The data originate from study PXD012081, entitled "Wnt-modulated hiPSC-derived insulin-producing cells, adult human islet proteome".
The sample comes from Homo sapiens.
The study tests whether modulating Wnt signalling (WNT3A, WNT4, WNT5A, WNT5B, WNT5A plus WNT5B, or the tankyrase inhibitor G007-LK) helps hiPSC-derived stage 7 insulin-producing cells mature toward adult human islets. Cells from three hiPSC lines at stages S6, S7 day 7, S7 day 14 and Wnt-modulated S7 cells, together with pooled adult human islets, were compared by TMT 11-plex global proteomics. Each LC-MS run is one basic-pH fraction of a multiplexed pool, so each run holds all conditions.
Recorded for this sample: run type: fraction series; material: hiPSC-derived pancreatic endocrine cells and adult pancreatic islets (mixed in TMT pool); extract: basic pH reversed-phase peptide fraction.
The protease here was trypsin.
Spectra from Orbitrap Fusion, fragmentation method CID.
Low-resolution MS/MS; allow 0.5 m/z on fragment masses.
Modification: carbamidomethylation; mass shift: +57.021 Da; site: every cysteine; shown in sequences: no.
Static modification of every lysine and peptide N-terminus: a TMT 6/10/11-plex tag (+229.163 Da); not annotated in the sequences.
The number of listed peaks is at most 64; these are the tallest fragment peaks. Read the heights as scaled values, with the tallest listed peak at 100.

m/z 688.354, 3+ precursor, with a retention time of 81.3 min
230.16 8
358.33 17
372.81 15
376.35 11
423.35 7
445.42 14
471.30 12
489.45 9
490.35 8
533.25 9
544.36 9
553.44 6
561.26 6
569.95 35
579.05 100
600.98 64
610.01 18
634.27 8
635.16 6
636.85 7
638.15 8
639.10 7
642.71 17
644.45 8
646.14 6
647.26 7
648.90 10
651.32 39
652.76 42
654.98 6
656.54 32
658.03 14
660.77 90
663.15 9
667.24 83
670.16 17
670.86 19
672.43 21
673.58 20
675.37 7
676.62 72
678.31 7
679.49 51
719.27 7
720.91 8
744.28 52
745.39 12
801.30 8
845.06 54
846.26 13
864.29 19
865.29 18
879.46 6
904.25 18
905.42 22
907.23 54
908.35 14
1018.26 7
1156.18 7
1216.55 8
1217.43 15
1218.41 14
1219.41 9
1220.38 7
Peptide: GM(ox)IDGSTPTITPNPNFR
Conf.: probable
Modified residues: oxidation on M2; Intensity explained: 42%; Backbone bonds with an ion: 7 of 16; From protein: Midasin (MDN1, Q9NU22); Organism: Homo sapiens; Measured neutral mass: 2062.040 Da; Order not fixed by the main ion series: G1-G5, S6-T7, P8-T9, P14-R17
Interpreted peaks:
230.16 8 ?
358.33 17 ?
372.81 15 y6^2+
376.35 11 ?
423.35 7 y7^2+
445.42 14 ?
471.30 12 ?
489.45 9 ?
490.35 8 ?
533.25 9 y4
544.36 9 b9-18^2+
553.44 6 b9^2+
561.26 6 ?
569.95 35 ?
579.05 100 y10^2+
600.98 64 b10-18^2+
610.01 18 b10^2+
634.27 8 a4
635.16 6 ?
636.85 7 ?
638.15 8 ?
639.10 7 ?
642.71 17 ?
644.45 8 ?
646.14 6 ?
647.26 7 y5
648.90 10 ?
651.32 39 b11-18^2+
652.76 42 ?
654.98 6 ?
656.54 32 ?
658.03 14 ?
660.77 90 b11^2+
663.15 9 ?
667.24 83 ?
670.16 17 ?
670.86 19 ?
672.43 21 ?
673.58 20 ?
675.37 7 ?
676.62 72 ?
678.31 7 ?
679.49 51 ?
719.27 7 b5
720.91 8 ?
744.28 52 y6
745.39 12 y6 iso1
801.30 8 ?
845.06 54 y7
846.26 13 ?
864.29 19 ?
865.29 18 ?
879.46 6 ?
904.25 18 ?
905.42 22 ?
907.23 54 b7
908.35 14 b7 iso1
1018.26 7 ?
1156.18 7 ?
1216.55 8 ?
1217.43 15 ?
1218.41 14 ?
1219.41 9 ?
1220.38 7 ?